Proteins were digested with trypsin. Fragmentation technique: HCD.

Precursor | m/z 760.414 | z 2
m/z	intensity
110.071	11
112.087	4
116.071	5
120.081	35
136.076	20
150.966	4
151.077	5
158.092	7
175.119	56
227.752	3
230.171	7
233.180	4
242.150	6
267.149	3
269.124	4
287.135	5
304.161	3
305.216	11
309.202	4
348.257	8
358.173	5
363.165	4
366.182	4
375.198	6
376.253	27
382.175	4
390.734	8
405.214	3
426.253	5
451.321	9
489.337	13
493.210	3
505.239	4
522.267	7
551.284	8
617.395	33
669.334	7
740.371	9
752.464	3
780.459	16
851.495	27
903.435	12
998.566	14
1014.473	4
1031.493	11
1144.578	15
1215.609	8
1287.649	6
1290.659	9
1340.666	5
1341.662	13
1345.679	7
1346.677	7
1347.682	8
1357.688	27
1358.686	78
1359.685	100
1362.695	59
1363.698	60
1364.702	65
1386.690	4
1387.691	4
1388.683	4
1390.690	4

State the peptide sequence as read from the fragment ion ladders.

The precursor at m/z 760.414, charge 2+, has a neutral mass of 1518.813 Da.

y series, read from the C-terminus, beginning at water plus a proton (19.018):
y1 175.119: +156.101 = R
y2 304.161: +129.042 = E
y3 375.198: +71.037 = A
y4 522.267: +147.069 = F
y5 669.334: +147.067 = F
y6 740.371: +71.037 = A
y7 903.435: +163.064 = Y
y8 1031.493: +128.058 = Q
y9 1144.578: +113.085 = L/I
The last y ion falls 375.24 short of MH+, which corresponds to A with the terminal +304.21

Here is the b series, read from the N-terminus and starting from a proton (1.007):
b1 376.253: +375.246 = A with the terminal +304.21
b2 489.337: +113.084 = L/I
b3 617.395: +128.058 = Q
b4 780.459: +163.064 = Y
b5 851.495: +71.036 = A
b6 998.566: +147.071 = F

Calculated mass 1518.816 Da; matched peptide [TMTpro]-ALQYAFFAER. Telling L from I takes more than these masses.

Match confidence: confident, 99%
Peak annotations:
Imm-R-NH3: 112.09
Imm-F: 120.08
Imm-Y: 136.08
y1-NH3: 158.09
y1: 175.12
y2-NH3: 287.14
y2: 304.16
intact tag: 305.22
a1: 348.26
y3-NH3: 358.17
internal QYA: 363.17
internal AFF: 366.18
y3: 375.20
b1: 376.25
internal YAF: 382.18
internal LQY: 405.21
b2: 489.34
y4-NH3: 505.24
y4: 522.27
b3: 617.40
y5: 669.33
y6: 740.37
a4: 752.46
b4: 780.46
b5: 851.50
y7: 903.44
b6: 998.57
y8-NH3: 1014.47
y8: 1031.49
y9: 1144.58